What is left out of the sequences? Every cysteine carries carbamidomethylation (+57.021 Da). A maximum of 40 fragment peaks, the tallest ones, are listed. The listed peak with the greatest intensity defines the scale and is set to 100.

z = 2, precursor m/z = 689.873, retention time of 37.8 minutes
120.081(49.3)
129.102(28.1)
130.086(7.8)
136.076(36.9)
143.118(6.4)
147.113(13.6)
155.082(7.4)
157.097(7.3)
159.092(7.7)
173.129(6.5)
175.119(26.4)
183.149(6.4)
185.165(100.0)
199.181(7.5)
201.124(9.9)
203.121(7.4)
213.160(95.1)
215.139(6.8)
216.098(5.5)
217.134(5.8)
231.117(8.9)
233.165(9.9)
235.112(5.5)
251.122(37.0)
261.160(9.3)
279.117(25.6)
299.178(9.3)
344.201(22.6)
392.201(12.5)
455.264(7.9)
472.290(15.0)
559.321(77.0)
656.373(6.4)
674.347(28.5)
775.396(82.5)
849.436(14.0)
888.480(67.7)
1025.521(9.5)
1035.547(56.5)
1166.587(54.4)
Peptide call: LVMFLTDSPSIR
Estimated confidence: very high, 99%
Mods: none; Calculated mass: 1377.7326 Da; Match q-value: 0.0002; Precursor neutral mass: 1377.731 Da
What each peak is:
y1: 175.119
y4: 472.290
y5: 559.321
y6: 674.347
y7: 775.396
y8: 888.480
y9: 1035.547
y10: 1166.587
b2: 213.160
b3: 344.201
y4-NH3: 455.264
a2: 185.165
int. SI-CO: 173.129
int. SI: 201.124
int. VM-CO: 203.121
int. LT: 215.139
int. VM: 231.117
int. FL-CO: 233.165
int. MF-CO: 251.122
int. FL: 261.160
int. MF: 279.117
int. MFL: 392.201
imm F: 120.081

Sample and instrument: Protease: trypsin. Instrument: Q Exactive HF (fragmentation by HCD).